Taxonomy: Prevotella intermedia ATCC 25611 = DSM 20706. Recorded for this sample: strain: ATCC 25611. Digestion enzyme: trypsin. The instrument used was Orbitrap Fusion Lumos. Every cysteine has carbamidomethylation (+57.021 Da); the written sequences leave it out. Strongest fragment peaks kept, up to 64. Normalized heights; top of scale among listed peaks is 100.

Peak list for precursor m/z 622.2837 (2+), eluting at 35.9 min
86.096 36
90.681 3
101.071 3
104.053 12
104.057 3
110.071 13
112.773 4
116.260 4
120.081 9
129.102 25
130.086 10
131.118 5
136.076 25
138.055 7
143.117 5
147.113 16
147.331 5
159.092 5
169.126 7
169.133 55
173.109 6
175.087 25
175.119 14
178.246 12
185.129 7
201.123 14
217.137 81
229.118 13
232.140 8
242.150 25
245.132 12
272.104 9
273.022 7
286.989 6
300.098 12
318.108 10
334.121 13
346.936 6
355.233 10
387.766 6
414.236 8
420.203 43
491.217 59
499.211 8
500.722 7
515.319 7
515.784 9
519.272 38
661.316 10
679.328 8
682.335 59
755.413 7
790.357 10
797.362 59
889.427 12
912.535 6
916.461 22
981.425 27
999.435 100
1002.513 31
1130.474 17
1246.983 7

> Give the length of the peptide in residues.
A total of 10 residues.

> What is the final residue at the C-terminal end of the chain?
R = arginine.

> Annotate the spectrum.
y1 +R (175.119), y2 +G (232.140), y4 +GM (420.203), y5 +V (519.272), y6 +Y (682.335), y7 +D (797.362), y8 +W[Oxidation] (999.435), y9 +M (1130.474), b2 +IM (245.132), y8-H2O (981.425), y8-H2O++ (491.217), a2 (217.137), int W[Oxidation]D (318.108), int MW[Oxidation] (334.121), L/I immonium (86.096), M immonium (104.053), Y immonium (136.076), W immonium (159.092)

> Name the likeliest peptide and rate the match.
IMW[Oxidation]DYVGMGR
Confidence in the match: confident
Other contenders: n/a

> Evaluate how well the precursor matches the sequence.
The theoretical value, m/z 622.2836, yields a relative error of +0.2 ppm.

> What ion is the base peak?
The ion observed at m/z 999.435 is y8. It represents the last 8 residues (WDYVGMGR), charge 1+.

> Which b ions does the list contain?
b2.